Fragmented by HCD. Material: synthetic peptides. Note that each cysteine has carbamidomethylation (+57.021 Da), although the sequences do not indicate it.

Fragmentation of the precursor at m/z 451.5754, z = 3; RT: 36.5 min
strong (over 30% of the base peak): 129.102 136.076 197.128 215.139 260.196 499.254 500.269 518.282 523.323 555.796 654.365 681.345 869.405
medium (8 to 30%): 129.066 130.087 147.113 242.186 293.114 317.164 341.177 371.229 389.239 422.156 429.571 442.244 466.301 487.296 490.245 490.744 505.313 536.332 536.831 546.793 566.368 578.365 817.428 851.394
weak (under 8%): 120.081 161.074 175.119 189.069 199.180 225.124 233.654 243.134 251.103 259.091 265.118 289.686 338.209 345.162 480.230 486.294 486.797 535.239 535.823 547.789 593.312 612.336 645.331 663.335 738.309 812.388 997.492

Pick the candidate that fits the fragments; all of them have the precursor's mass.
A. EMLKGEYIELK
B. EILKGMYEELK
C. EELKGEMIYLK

Option B. The matched b and y ions number 5 for A, 13 for B and 5 for C.

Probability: 0.99
Interpreted peaks:
ion	m/z
y1-18	129.102
y1-17	130.087
imm Y	136.076
y1	147.113
GM-28 internal	161.074
GM internal	189.069
a2	215.139
b2-18	225.124
b4-18^2	233.654
y2-18	242.186
b2	243.134
EE internal	259.091
y2	260.196
YE-28 internal	265.118
YE internal	293.114
KGM internal	317.164
b3-18	338.209
y5^2	341.177
y3-18	371.229
y3	389.239
YEE internal	422.156
b4-18	466.301
KGMY internal	480.230
y8-18^2	490.245
y8-17^2	490.744
y8^2	499.254
y4-18	500.269
y4	518.282
b5-18	523.323
YEEL internal	535.239
y9-18^2	546.793
y9^2	555.796
y10^2	612.336
b6-18	654.365
y5-18	663.335
y5	681.345
y6	812.388
b7-18	817.428
y7-18	851.394
y7	869.405
y8	997.492